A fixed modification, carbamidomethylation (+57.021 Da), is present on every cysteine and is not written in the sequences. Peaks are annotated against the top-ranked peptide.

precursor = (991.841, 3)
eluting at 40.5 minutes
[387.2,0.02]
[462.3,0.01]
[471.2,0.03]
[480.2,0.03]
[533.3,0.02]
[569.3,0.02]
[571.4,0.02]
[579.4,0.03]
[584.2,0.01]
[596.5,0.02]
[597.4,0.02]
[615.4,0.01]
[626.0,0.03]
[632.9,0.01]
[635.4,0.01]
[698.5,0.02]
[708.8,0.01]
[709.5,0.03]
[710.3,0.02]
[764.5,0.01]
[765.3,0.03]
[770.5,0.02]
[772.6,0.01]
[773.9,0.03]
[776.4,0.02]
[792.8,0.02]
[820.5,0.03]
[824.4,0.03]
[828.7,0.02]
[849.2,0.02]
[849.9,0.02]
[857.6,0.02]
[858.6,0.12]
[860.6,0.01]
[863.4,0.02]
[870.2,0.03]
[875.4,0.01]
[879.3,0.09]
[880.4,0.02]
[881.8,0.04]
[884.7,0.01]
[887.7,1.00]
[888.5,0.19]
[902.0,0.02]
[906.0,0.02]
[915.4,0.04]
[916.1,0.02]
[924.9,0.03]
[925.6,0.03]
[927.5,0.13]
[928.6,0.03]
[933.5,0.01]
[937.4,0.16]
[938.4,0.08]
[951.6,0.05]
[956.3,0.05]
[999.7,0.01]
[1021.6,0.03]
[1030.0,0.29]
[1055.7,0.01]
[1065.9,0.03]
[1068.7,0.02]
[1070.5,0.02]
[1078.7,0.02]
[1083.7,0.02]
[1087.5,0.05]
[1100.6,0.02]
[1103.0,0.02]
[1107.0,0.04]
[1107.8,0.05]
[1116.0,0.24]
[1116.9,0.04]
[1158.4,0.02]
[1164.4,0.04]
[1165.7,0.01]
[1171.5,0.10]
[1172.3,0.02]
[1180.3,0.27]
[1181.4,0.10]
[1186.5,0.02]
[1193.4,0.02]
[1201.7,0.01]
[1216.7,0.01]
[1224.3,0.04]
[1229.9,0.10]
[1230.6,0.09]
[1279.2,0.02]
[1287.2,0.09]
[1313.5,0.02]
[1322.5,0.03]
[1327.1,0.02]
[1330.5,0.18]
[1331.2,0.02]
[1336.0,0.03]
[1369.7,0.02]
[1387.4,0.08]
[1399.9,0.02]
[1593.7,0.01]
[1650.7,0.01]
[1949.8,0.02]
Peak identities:
y13 2+ 773.9
y16 2+ 937.4
y18 2+ 1030.0
y19 2+ 1087.5
y20 2+ 1116.0
y21 2+ 1180.3
y22 2+ 1229.9
y22 3+ 820.5
y23 2+ 1287.2
y23 3+ 858.6
y24 2+ 1330.5
y25 2+ 1387.4
b9 915.4
b11 1100.6
b6-NH3 597.4
y24 3+ or y15 2+ 887.7
y21-H2O 2+ or a12 1171.5
First choice: SLLSNVEGDNAVPMQHNN[Deamidated]RPTQPLKGR (prob. 0.30) or SLLSNVEGDNAVPMQHN[Deamidated]NRPTQPLKGR (prob. 0.25) or SLLSNVEGDNAVPMQ[Deamidated]HNNRPTQPLKGR (prob. 0.20) or SLLSNVEGDNAVPMQHNNRPTQ[Deamidated]PLKGR (prob. 0.05)
The doubt is over which residue is modified.
Organism: Homo sapiens; Observed mass: 2972.501 Da

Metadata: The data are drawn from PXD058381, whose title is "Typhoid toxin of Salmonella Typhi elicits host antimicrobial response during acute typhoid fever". The sample is from Homo sapiens. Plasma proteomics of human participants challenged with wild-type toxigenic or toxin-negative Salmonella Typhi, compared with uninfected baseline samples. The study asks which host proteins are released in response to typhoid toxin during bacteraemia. Sample details: material: blood plasma, immunodepleted of 14 abundant proteins. Protease used: trypsin. Precursors were fragmented using CID; instrument: LTQ Orbitrap Elite. MS2 resolution: low (0.5 m/z tolerance).